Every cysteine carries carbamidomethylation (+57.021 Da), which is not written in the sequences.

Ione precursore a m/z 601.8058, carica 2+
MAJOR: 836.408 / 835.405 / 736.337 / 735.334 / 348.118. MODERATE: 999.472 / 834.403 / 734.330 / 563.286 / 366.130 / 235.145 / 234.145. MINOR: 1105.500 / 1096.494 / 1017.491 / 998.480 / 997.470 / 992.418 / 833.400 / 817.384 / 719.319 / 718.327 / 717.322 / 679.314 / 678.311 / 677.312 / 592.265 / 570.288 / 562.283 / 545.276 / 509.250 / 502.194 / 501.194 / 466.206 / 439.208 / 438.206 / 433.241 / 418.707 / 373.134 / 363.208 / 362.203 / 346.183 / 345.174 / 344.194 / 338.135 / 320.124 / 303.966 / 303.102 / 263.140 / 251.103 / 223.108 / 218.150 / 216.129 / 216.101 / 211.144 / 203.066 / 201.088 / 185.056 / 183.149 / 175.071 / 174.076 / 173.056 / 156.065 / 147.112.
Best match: SDYVVKYNSK
Conf.: very likely
Formula: C54H83N13O18; Precursor error: -0.7 ppm; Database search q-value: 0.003; From protein: dual-specificity kinase (CLK4, E1B9M6); Observed mass: 1201.597 Da; Order not fixed by the main ion series: S1-D2, V4-N8
Ions assigned: 147.112 = y1 | 234.145 = y2 | 203.066 = b2 | 366.130 = b3 | 185.056 = b2-H2O | 348.118 = b3-H2O | 175.071 = a2 | 338.135 = a3

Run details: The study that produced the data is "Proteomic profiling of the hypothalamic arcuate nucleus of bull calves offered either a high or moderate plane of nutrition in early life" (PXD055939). Taxonomy: Bos taurus. Conditions of this sample: material: hypothalamic arcuate nucleus. Digestion enzyme: trypsin. Acquisition: HCD on Q Exactive HF.